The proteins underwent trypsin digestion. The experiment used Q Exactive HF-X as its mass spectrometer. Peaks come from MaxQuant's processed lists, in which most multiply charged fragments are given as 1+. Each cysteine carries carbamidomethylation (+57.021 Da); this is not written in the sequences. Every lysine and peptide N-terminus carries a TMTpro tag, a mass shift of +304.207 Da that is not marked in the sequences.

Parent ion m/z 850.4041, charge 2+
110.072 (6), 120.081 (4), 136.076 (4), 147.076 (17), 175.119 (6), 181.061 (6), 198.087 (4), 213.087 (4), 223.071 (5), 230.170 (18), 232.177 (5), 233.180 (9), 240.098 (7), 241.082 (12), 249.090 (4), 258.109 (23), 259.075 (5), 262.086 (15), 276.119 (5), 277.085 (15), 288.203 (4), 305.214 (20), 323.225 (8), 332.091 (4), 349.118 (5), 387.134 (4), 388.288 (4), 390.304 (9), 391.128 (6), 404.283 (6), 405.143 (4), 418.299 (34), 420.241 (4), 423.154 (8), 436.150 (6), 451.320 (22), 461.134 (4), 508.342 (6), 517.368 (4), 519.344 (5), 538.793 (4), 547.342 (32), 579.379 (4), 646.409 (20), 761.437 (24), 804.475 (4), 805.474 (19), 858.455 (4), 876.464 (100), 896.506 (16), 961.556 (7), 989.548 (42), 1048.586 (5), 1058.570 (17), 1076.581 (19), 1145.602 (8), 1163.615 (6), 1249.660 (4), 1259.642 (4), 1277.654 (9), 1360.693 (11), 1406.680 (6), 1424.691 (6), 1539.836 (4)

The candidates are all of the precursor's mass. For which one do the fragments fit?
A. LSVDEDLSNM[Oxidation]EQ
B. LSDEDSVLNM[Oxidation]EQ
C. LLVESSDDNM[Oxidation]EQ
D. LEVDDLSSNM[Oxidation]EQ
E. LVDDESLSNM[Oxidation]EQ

D
b and y ions matched: 8 for A, 7 for B, 8 for C, 13 for D and 10 for E.

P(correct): 99%
Identified fragments: 147.076 is y1, 249.090 is internal-M[Oxidation]E-CO, 258.109 is y2-H2O, 259.075 is internal-M[Oxidation]E-H2O, 262.086 is internal-NM[Oxidation], 276.119 is y2, 277.085 is internal-M[Oxidation]E, 305.214 is cleaved tag, 349.118 is internal-SNM[Oxidation], 390.304 is a1, 391.128 is internal-NM[Oxidation]E, 405.143 is y3-H2O, 418.299 is b1, 423.154 is y3, 436.150 is internal-SSNM[Oxidation], 519.344 is a2, 547.342 is b2, 646.409 is b3, 761.437 is b4, 858.455 is b5-H2O, 876.464 is b5, 961.556 is a6, 989.548 is b6, 1048.586 is a7, 1058.570 is b7-H2O, 1076.581 is b7, 1145.602 is b8-H2O, 1163.615 is b8, 1249.660 is a9, 1259.642 is b9-H2O, 1277.654 is b9, 1360.693 is b10-CH4SO, 1406.680 is b10-H2O, 1424.691 is b10